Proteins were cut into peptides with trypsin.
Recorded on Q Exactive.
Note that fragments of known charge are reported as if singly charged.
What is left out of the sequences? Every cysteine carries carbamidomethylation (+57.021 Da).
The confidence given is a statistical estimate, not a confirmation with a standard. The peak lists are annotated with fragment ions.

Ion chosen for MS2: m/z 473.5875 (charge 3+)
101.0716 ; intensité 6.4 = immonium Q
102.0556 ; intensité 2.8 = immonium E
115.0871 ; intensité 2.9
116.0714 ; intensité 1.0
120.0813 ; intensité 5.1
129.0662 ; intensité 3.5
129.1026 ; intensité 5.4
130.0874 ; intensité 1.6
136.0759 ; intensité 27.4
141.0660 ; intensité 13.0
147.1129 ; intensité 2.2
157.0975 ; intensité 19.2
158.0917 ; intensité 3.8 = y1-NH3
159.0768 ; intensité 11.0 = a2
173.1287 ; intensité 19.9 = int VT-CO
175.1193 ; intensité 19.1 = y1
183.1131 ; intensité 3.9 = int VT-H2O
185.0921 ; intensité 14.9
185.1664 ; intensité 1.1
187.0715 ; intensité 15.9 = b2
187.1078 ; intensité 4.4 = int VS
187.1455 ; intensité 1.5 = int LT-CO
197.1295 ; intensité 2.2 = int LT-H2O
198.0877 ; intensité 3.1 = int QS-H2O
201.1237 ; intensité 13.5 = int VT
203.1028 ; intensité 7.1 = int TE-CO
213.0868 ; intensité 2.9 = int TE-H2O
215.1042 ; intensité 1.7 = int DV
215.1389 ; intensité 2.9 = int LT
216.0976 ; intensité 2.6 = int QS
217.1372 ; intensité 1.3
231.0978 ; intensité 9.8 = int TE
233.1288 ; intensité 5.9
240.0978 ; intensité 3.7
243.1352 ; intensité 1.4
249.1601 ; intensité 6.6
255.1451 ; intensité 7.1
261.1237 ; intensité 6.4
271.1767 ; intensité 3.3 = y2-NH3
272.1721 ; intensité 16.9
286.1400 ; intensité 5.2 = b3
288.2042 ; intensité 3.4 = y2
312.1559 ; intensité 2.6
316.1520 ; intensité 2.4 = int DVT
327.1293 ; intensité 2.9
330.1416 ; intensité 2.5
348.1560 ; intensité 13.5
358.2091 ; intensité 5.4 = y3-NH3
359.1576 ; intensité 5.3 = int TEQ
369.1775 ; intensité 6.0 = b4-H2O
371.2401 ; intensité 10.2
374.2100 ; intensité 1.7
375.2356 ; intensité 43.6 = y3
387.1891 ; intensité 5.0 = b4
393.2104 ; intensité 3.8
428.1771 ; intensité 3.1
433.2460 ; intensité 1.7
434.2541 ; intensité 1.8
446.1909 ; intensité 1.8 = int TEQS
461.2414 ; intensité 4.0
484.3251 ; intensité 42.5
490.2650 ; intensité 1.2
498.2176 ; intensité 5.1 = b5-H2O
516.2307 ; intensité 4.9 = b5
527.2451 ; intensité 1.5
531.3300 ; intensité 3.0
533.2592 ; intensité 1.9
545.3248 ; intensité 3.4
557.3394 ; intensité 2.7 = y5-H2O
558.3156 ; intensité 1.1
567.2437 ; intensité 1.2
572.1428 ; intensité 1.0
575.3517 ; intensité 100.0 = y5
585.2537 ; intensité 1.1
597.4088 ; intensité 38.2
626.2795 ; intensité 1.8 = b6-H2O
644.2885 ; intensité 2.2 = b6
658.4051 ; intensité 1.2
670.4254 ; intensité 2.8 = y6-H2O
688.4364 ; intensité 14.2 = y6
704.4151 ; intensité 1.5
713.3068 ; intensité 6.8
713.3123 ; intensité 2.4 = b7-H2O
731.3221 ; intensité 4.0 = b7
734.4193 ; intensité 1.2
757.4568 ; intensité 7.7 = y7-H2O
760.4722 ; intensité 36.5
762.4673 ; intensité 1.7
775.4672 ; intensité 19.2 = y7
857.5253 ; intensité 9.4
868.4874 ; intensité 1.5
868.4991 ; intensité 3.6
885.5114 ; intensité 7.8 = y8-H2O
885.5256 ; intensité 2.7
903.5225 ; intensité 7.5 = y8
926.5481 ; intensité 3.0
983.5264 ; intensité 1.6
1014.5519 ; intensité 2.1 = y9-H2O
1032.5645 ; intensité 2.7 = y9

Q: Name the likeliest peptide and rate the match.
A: ADVTEQSLTVSIR
Match probability: 0.99

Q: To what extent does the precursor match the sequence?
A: The calculated m/z equals 473.5877; accordingly, the error equals -0.4 ppm.

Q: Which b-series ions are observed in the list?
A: b2, b3, b4, b5, b6 and b7.

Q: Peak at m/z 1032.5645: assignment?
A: The peak at m/z 1032.5645 is assigned to y9, which represents the last 9 residues (EQSLTVSIR), charge 1+.

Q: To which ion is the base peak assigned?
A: The peak at m/z 575.3517 is y5: the last 5 residues (TVSIR), charge 1+.